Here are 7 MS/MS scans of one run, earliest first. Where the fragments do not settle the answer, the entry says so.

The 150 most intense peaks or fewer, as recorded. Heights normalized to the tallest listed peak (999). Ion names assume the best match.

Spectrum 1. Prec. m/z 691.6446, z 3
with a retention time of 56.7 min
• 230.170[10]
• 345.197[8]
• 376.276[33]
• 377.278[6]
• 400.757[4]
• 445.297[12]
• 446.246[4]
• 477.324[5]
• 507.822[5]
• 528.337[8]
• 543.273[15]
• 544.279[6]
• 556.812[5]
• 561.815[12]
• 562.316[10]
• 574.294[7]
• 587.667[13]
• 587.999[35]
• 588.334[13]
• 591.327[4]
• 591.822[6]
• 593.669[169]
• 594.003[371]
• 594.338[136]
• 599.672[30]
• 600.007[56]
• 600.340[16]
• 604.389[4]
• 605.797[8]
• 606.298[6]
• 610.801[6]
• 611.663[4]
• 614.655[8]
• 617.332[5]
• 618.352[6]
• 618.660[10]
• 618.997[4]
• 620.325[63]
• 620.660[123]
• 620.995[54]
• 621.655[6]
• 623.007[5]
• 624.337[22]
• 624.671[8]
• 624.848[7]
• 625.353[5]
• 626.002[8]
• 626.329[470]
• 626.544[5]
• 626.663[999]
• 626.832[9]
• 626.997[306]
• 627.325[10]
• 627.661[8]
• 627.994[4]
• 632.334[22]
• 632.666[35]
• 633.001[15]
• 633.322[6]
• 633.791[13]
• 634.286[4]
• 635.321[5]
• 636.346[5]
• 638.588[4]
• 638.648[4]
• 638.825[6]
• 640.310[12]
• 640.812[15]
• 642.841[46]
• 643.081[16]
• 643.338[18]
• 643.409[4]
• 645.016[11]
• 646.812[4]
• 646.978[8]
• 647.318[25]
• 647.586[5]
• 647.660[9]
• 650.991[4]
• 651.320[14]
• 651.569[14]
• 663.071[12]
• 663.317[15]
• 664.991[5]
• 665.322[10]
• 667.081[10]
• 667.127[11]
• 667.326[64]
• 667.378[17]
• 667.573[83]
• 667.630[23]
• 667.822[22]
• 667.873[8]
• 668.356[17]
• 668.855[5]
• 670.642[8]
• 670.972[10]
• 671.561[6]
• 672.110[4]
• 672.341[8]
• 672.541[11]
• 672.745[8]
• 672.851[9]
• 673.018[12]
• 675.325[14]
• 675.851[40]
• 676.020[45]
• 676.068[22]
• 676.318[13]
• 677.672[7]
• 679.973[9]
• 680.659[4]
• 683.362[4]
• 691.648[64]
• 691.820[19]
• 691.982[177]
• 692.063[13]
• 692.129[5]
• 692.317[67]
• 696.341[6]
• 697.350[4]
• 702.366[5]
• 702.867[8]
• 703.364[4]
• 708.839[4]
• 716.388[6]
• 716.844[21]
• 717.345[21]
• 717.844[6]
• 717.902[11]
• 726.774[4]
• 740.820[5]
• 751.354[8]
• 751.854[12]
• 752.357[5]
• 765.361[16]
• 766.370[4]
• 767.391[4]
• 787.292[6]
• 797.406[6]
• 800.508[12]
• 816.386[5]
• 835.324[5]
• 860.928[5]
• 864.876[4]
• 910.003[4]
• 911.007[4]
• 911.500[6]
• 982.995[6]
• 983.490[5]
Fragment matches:
  376.276 y1 +K(tmt)
  543.273 y2 +S(ph)
  605.797 y5 2+ +K(tmt)ET(ph)
  864.876 y9 2+
  345.197 b1 +(tmt)-D
  446.246 b2 +T
  696.341 b4 +SY
  610.801 b6 2+ +S(ph)K(tmt)
  675.325 b7 2+ +E
  445.297 y2-H3PO4
  835.324 y4-H2O
  556.812 y5-H3PO4 2+
  640.310 y6-H3PO4 2+
  765.361 b5-H3PO4
  561.815 b6-H3PO4 2+
  626.329 b7-H3PO4 2+
  716.844 b8-H3PO4 2+
  691.648 p 3+
  230.170 tag ion
  377.278 y1 isotope
  544.279 y2 isotope
  562.316 b6-H3PO4 2+ isotope
  606.298 y5 2+ isotope
  626.832 b7-H3PO4 2+ isotope
  640.812 y6-H3PO4 2+ isotope
  697.350 b4 isotope
  717.345 b8-H3PO4 2+ isotope
  717.844 b8-H3PO4 2+ 2nd isotope
  766.370 b5-H3PO4 isotope
Possible identities:
1) (tmt)-DTSYS(ph)K(tmt)ET(ph)S(ph)K(tmt) (60%)
2) (tmt)-DTS(ph)YSK(tmt)ET(ph)S(ph)K(tmt) (20%)
3) (tmt)-DT(ph)SYSK(tmt)ET(ph)S(ph)K(tmt) (15%)
Too few site-determining ions to place the modification firmly.
Protein's organism: Plasmodium falciparum

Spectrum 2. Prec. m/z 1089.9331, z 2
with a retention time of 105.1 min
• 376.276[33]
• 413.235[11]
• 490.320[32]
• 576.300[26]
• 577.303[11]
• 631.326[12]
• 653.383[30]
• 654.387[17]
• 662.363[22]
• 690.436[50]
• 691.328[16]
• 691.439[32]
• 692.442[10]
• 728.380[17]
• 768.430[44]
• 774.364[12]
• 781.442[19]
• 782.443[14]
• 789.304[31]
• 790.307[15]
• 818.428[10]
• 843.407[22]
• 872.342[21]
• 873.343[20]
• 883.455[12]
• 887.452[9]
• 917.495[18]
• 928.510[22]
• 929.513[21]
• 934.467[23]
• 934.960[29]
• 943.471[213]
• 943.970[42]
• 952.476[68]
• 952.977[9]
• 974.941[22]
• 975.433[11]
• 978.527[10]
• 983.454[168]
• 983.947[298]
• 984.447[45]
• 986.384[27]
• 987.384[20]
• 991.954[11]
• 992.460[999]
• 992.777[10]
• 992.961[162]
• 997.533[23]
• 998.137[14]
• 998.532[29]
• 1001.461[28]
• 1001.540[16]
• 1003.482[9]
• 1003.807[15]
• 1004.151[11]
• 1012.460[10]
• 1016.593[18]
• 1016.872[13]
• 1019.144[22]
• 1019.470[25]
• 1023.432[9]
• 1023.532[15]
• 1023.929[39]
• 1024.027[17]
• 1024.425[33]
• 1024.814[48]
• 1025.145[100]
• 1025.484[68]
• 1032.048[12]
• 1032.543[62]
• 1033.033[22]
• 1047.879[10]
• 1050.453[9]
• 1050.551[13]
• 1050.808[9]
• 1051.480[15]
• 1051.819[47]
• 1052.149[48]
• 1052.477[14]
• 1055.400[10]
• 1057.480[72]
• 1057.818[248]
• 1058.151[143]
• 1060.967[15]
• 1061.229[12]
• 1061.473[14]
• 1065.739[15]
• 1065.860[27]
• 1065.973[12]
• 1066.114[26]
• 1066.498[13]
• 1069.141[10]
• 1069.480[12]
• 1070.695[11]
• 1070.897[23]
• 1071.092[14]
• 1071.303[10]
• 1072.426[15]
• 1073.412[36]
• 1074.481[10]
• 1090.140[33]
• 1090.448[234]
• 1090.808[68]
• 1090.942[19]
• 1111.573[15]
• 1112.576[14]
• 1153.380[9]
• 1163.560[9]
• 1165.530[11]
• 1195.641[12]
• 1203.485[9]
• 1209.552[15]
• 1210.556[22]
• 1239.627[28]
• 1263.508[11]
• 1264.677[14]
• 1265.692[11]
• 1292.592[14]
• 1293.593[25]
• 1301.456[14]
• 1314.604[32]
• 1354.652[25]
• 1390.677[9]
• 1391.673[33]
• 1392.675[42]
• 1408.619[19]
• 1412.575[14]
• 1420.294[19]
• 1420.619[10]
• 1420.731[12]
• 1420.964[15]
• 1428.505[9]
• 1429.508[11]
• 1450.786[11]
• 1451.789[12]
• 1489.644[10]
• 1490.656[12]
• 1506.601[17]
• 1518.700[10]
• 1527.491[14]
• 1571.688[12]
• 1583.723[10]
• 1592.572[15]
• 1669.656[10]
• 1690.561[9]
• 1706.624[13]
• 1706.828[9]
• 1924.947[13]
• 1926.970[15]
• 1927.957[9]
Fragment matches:
  376.276 y1 +K(tmt)
  490.320 y2 +N
  653.383 y3 +Y
  781.442 y4 +Q
  928.510 y5 +F
  1209.552 y7 +NS(ph)
  789.304 b4
  997.533 y6-H3PO4
  1111.573 y7-H3PO4
  1292.592 y8-H3PO4
  413.235 b2-H3PO4
  576.300 b3-H3PO4
  691.328 b4-H3PO4
  872.342 b5-H3PO4
  986.384 b6-H3PO4
  1153.380 b7-H3PO4
  1428.505 b9-H3PO4
  577.303 b3-H3PO4 isotope
  654.387 y3 isotope
  782.443 y4 isotope
  790.307 b4 isotope
  873.343 b5-H3PO4 isotope
  929.513 y5 isotope
  987.384 b6-H3PO4 isotope
  998.532 y6-H3PO4 isotope
  1112.576 y7-H3PO4 isotope
  1210.556 y7 isotope
  1429.508 b9-H3PO4 isotope
Possible identities:
1) (tmt)-NS(ph)YDT(ph)NS(ph)FQYNK(tmt) (85%)
Bond coverage: 7 of 11
Protein's organism: Plasmodium falciparum

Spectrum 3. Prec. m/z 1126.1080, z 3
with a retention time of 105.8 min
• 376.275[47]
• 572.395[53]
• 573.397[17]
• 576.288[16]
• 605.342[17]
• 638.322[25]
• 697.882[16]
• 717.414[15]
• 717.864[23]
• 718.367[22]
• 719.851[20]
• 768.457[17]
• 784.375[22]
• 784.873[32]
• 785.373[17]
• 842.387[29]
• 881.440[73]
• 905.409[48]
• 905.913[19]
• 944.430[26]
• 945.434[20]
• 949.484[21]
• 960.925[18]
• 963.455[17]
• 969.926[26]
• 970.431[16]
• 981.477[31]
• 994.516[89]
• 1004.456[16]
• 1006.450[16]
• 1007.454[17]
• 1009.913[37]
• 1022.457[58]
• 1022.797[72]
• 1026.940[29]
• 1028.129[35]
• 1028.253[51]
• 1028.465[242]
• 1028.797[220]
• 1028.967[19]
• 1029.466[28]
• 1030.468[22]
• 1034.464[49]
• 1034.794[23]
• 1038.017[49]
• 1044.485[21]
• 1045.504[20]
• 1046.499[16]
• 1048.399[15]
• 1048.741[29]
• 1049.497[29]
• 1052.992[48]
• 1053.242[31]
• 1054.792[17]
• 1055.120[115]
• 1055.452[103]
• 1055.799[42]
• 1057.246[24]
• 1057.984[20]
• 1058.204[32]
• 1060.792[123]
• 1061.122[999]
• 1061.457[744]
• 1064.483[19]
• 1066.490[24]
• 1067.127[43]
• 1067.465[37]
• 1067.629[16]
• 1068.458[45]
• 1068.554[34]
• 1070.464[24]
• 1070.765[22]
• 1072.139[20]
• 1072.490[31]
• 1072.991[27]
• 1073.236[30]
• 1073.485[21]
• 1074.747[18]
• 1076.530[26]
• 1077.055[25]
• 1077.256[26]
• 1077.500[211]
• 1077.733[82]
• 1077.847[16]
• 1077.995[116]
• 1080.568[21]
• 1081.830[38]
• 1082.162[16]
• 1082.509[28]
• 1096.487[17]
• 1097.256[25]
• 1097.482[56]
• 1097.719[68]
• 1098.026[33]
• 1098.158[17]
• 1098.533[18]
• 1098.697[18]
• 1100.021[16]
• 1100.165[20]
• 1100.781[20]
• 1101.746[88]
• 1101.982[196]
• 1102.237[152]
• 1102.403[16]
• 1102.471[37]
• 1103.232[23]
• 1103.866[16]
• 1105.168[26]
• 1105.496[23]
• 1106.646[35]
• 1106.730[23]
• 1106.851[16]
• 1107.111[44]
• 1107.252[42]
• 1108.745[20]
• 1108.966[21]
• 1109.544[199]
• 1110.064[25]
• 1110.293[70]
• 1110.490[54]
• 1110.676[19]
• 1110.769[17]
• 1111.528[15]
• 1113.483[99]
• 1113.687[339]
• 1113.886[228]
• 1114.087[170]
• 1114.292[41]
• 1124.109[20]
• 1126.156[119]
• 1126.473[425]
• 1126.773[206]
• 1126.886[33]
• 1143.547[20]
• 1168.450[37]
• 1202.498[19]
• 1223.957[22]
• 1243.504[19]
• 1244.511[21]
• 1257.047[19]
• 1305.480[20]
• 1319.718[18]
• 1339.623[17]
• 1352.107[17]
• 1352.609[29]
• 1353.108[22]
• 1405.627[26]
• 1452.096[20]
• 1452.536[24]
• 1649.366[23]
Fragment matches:
  376.275 y1 +K(tmt)
  572.395 y3 +PV
  638.322 y9 2+
  719.851 y10 2+ +Y
  784.375 y11 2+ +E
  944.430 b5
  1026.940 y16-H3PO4 2+
  1243.504 b8-H3PO4
  573.397 y3 isotope
  784.873 y11 2+ isotope
  785.373 y11 2+ 2nd isotope
  945.434 b5 isotope
  1244.511 b8-H3PO4 isotope
Possible identities:
1) (tmt)-LQY(ph)TES(ph)DDEGS(ph)DEYC(cam)EGGYHPVK(tmt) (60%)
2) (tmt)-LQYT(ph)ES(ph)DDEGS(ph)DEYC(cam)EGGYHPVK(tmt) (25%)
Too few site-determining ions to place the modification firmly.
Protein's organism: Plasmodium falciparum

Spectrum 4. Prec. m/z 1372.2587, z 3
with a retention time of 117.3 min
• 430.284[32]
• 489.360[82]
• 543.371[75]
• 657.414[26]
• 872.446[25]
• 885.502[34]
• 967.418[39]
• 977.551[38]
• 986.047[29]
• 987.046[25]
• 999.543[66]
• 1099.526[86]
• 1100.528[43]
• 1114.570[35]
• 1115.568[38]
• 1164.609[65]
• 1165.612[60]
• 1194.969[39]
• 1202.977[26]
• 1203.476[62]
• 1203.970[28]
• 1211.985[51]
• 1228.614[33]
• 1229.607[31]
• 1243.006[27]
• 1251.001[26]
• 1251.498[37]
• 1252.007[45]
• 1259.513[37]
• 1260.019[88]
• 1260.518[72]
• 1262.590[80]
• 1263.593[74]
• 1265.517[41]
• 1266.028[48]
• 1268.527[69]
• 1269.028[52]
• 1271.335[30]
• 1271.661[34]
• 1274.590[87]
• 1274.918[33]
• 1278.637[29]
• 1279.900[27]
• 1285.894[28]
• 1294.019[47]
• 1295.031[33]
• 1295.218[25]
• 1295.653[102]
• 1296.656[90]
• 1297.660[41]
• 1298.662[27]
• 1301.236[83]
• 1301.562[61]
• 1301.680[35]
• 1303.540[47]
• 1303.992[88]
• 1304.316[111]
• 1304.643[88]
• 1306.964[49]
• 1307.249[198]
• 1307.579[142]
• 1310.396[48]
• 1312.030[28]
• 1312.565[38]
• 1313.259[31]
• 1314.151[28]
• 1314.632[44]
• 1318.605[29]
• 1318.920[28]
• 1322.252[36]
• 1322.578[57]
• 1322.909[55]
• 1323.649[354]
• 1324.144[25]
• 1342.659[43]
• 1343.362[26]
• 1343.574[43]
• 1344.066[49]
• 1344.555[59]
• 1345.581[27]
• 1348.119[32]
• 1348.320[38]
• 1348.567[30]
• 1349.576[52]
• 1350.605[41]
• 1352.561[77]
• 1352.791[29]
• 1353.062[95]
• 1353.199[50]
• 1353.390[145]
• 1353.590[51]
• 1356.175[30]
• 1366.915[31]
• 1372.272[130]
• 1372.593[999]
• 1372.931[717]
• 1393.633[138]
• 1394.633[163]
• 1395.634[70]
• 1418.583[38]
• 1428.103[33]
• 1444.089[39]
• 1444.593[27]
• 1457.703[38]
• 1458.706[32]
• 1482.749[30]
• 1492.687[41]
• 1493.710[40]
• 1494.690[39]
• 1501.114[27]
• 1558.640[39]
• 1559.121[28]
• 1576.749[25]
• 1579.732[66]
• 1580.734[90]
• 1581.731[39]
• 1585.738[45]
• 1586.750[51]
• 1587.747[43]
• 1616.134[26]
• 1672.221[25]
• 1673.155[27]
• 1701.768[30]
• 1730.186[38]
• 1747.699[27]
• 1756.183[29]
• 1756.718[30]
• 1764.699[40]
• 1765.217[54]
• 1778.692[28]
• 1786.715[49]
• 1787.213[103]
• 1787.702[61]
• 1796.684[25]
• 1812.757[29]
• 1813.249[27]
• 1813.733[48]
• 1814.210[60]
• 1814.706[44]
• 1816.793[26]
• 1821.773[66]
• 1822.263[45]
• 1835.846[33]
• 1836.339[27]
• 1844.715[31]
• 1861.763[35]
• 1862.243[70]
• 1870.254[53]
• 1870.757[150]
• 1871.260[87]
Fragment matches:
  489.360 y2 +IK(tmt)
  1099.526 y7
  1262.590 y8 +Y
  1393.633 y9 +M
  1492.687 y10 +V
  1579.732 y11 +S
  430.284 b2 +(tmt)-SI
  543.371 b3 +I
  657.414 b4 +N
  885.502 b6 +NN
  999.543 b7 +N
  1114.570 b8 +D
  1228.614 b9 +N
  1342.659 b10 +N
  1585.738 b12 +NE
  1164.609 y8-H3PO4
  1295.653 y9-H3PO4
  1100.528 y7 isotope
  1115.568 b8 isotope
  1165.612 y8-H3PO4 isotope
  1229.607 b9 isotope
  1263.593 y8 isotope
  1296.656 y9-H3PO4 isotope
  1297.660 y9-H3PO4 2nd isotope
  1298.662 y9-H3PO4 3rd isotope
  1394.633 y9 isotope
  1395.634 y9 2nd isotope
  1580.734 y11 isotope
  1581.731 y11 2nd isotope
  1586.750 b12 isotope
  1587.747 b12 2nd isotope
Possible identities:
1) (tmt)-SIINNNNDNNNEDDDDNDM(ox)LSVMYS(ph)NDDVIK(tmt) isolated at M+1 (99%)
Bond coverage: 15 of 30
Protein's organism: Plasmodium falciparum

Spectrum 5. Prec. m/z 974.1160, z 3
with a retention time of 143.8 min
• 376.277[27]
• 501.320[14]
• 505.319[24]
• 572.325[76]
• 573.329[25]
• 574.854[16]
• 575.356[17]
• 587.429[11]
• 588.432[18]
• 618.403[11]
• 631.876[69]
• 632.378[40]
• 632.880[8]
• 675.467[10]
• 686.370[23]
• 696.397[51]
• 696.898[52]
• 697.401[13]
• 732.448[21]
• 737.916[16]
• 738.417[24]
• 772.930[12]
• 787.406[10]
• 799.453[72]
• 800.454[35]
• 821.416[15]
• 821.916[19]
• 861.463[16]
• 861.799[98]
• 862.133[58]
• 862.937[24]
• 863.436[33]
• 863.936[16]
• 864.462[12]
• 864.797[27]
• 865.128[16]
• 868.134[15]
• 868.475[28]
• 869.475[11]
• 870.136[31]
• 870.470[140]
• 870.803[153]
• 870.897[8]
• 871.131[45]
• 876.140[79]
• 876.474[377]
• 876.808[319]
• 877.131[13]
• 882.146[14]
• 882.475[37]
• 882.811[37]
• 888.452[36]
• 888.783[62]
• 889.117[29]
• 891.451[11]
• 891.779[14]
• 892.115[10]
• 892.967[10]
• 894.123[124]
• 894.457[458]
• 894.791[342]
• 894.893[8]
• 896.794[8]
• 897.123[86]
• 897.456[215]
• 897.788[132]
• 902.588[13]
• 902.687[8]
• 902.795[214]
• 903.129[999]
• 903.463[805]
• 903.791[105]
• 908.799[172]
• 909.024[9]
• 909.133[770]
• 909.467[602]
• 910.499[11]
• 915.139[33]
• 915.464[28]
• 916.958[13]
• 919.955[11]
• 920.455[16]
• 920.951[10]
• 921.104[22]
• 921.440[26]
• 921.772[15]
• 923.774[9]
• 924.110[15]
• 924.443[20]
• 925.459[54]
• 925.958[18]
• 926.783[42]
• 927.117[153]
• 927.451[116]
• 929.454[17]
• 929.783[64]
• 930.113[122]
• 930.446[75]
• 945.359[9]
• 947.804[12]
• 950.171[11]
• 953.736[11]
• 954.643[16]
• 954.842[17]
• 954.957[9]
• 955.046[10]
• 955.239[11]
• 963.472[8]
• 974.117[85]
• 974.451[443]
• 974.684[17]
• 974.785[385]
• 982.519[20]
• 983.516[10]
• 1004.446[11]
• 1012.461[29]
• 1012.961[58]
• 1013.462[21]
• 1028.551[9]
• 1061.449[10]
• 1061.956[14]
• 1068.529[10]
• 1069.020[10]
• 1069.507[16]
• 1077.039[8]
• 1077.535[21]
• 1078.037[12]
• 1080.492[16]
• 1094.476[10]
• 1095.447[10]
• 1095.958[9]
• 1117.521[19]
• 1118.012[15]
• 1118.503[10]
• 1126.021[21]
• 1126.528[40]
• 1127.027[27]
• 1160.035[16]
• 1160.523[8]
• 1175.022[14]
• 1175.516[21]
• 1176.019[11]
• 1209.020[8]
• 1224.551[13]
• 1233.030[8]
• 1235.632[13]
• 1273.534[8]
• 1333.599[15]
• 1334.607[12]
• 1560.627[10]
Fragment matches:
  376.277 y1 +K(tmt)
  505.319 y2 +E
  618.403 y3 +I
  732.448 y4 +N
  501.320 y6 2+ +LR
  574.854 y7 2+ +F
  631.876 y8 2+ +N
  696.397 y9 2+ +E
  1061.449 y14 2+
  1175.022 y16 2+ +NI
  572.325 b3 +(tmt)-NLD
  686.370 b4 +N
  799.453 b5 +I
  1080.492 b7 +S(ph)N
  737.916 y10-H3PO4 2+
  821.416 y11-H3PO4 2+
  1012.461 y14-H3PO4 2+
  1126.021 y16-H3PO4 2+
  868.475 b6-H3PO4
  982.519 b7-H3PO4
  1560.627 b11-H3PO4
  974.117 p 3+
  573.329 b3 isotope
  575.356 y7 2+ isotope
  632.378 y8 2+ isotope
  632.880 y8 2+ 2nd isotope
  696.898 y9 2+ isotope
  697.401 y9 2+ 2nd isotope
  738.417 y10-H3PO4 2+ isotope
  800.454 b5 isotope
  821.916 y11-H3PO4 2+ isotope
  869.475 b6-H3PO4 isotope
  983.516 b7-H3PO4 isotope
  1012.961 y14-H3PO4 2+ isotope
  1013.462 y14-H3PO4 2+ 2nd isotope
  1061.956 y14 2+ isotope
  1126.528 y16-H3PO4 2+ isotope
  1127.027 y16-H3PO4 2+ 2nd isotope
  1175.516 y16 2+ isotope
  1176.019 y16 2+ 2nd isotope
Possible identities:
1) (tmt)-NLDNIS(ph)NTS(ph)T(ph)ENFLRNIEK(tmt) (80%)
2) (tmt)-NLDNISNT(ph)S(ph)T(ph)ENFLRNIEK(tmt) (5%)
Too few site-determining ions to place the modification firmly.
Protein's organism: Plasmodium falciparum

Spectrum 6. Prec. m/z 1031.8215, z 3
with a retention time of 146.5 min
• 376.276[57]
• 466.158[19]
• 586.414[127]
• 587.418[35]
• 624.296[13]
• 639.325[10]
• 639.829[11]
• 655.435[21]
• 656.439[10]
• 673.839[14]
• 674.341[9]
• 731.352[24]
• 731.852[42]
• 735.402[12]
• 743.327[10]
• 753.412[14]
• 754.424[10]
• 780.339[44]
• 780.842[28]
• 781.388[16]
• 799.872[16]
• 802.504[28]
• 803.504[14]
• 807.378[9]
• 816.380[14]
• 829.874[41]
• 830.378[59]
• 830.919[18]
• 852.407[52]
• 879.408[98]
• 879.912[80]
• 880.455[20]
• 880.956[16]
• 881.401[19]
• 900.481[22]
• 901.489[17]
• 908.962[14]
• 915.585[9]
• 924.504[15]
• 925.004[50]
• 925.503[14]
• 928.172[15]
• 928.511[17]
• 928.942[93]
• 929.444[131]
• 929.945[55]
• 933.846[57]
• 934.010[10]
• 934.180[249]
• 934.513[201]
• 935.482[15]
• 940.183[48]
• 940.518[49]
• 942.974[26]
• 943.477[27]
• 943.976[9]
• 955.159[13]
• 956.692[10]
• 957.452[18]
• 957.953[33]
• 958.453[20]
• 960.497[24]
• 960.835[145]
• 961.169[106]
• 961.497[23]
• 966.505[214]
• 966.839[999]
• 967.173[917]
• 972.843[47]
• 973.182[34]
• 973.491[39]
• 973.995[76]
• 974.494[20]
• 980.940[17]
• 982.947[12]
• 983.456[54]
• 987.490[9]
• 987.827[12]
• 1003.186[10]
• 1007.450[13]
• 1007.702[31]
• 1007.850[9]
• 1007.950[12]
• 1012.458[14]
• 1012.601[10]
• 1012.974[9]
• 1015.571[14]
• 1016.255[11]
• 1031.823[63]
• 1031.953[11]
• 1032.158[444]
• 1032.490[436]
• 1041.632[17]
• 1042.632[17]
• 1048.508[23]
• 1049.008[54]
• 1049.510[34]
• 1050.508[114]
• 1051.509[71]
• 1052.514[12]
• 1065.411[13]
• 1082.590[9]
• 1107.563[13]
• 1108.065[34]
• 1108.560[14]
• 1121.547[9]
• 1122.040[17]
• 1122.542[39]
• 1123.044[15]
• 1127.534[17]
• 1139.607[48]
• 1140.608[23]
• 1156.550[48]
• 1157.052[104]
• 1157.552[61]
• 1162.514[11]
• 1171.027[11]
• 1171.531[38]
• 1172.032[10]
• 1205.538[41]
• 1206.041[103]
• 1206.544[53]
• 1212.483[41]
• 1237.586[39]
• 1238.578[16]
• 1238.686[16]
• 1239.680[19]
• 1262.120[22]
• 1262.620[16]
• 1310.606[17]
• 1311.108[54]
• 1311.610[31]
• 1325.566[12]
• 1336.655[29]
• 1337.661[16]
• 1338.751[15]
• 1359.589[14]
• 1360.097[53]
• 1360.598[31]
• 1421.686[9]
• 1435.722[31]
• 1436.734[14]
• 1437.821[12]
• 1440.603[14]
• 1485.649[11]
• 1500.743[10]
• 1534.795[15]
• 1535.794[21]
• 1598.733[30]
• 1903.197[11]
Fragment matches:
  376.276 y1 +K(tmt)
  586.414 y3 +PI
  753.412 y4 +S(ph)
  900.481 y5 +F
  1237.586 y8 +GS(ph)I
  1336.655 y9 +V
  1435.722 y10 +V
  1534.795 y11 +V
  935.482 b7
  1050.508 b8 +D
  1121.547 b9 +A
  639.325 b10 2+ +R
  780.339 b12 2+ +S(ph)D
  829.874 b13 2+ +V
  879.408 b14 2+ +V
  928.942 b15 2+ +V
  957.452 b16 2+ +G
  1171.027 b19 2+ +S(ph)IF
  1359.589 b22 2+ +S(ph)PI
  655.435 y4-H3PO4
  735.402 y4-H2O
  802.504 y5-H3PO4
  915.585 y6-H3PO4
  1082.590 y7-H3PO4
  1139.607 y8-H3PO4
  1238.686 y9-H3PO4
  973.491 y15-H3PO4 2+
  1127.534 y17-H2O 2+
  673.839 b11-H3PO4 2+
  731.352 b12-H3PO4 2+
  1048.508 b18-H3PO4 2+
  1122.040 b19-H3PO4 2+
  1162.514 b19-NH3 2+
  1205.538 b20-H3PO4 2+
  1310.606 b22-H3PO4 2+
  1031.823 p 3+
  587.418 y3 isotope
  639.829 b10 2+ isotope
  656.439 y4-H3PO4 isotope
  674.341 b11-H3PO4 2+ isotope
  731.852 b12-H3PO4 2+ isotope
  780.842 b12 2+ isotope
  803.504 y5-H3PO4 isotope
  830.378 b13 2+ isotope
  879.912 b14 2+ isotope
  901.489 y5 isotope
  929.444 b15 2+ isotope
  929.945 b15 2+ 2nd isotope
  957.953 b16 2+ isotope
  958.453 b16 2+ 2nd isotope
  973.995 y15-H3PO4 2+ isotope
  974.494 y15-H3PO4 2+ 2nd isotope
  1049.008 b18-H3PO4 2+ isotope
  1049.510 b18-H3PO4 2+ 2nd isotope
  1051.509 b8 isotope
  1052.514 b8 2nd isotope
  1122.542 b19-H3PO4 2+ isotope
  1123.044 b19-H3PO4 2+ 2nd isotope
  1140.608 y8-H3PO4 isotope
  1206.041 b20-H3PO4 2+ isotope
  1206.544 b20-H3PO4 2+ 2nd isotope
  1239.680 y9-H3PO4 isotope
  1337.661 y9 isotope
  1436.734 y10 isotope
  1535.794 y11 isotope
Possible identities:
1) (tmt)-GSNYGNIDARS(ph)DVVVGS(ph)IFS(ph)PIK(tmt) (98%)
Bond coverage: 13 of 22
Protein's organism: Plasmodium falciparum

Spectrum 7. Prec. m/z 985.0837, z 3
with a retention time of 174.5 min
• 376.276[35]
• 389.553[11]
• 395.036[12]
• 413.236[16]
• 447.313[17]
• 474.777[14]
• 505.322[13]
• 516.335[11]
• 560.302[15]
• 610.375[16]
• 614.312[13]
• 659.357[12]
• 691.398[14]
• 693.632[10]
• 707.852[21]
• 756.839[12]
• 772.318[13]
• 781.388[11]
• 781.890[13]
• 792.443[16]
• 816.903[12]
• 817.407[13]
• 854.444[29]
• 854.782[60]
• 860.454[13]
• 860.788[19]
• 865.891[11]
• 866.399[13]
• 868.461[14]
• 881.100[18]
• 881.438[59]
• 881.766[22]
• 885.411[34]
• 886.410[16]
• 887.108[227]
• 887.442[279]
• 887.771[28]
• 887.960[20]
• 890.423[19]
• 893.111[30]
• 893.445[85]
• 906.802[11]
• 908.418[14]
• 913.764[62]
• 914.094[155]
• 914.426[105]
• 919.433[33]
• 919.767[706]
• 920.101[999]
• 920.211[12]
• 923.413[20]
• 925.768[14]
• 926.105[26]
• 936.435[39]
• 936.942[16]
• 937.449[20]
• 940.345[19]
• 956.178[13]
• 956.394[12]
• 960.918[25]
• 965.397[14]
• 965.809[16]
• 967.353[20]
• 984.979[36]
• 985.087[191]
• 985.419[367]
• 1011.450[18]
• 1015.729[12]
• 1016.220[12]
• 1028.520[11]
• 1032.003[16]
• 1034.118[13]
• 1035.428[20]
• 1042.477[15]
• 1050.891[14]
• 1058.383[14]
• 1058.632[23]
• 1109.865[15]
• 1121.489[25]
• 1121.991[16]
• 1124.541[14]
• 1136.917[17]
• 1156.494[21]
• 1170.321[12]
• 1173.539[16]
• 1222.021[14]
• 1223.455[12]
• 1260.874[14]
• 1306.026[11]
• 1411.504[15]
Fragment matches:
  376.276 y1 +K(tmt)
  447.313 y2 +A
  614.312 y3 +S(ph)
  890.423 y5 +FE
  756.839 y10 2+
  865.891 y12 2+ +AF
  1222.021 y18 2+
  772.318 b4
  885.411 b5 +I
  516.335 y3-H3PO4
  792.443 y5-H3PO4
  1028.520 y6-H2O
  474.777 y6-H3PO4 2+
  707.852 y10-H3PO4 2+
  781.388 y11-H3PO4 2+
  816.903 y12-H3PO4 2+
  1042.477 y16-H3PO4 2+
  413.236 b2-H3PO4
  560.302 b3-H3PO4
  1011.450 b7-H3PO4
  1121.489 b17-H3PO4 2+
  985.087 p 3+
  781.890 y11-H3PO4 2+ isotope
  817.407 y12-H3PO4 2+ isotope
  866.399 y12 2+ isotope
  886.410 b5 isotope
  985.419 p 3+ isotope
  1121.991 b17-H3PO4 2+ isotope
Possible identities:
1) (tmt)-NS(ph)FNIGS(ph)NAFGS(ph)LERFES(ph)AK(tmt) (90%)
Bond coverage: 9 of 19
Protein's organism: Plasmodium falciparum

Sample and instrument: The biological source of the sample is Plasmodium falciparum 3D7. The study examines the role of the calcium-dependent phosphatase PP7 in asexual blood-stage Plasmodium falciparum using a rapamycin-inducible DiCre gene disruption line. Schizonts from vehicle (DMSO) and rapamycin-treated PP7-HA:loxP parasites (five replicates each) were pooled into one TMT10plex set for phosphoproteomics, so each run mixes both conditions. Cleaved with trypsin. Measured on Orbitrap Eclipse (CID).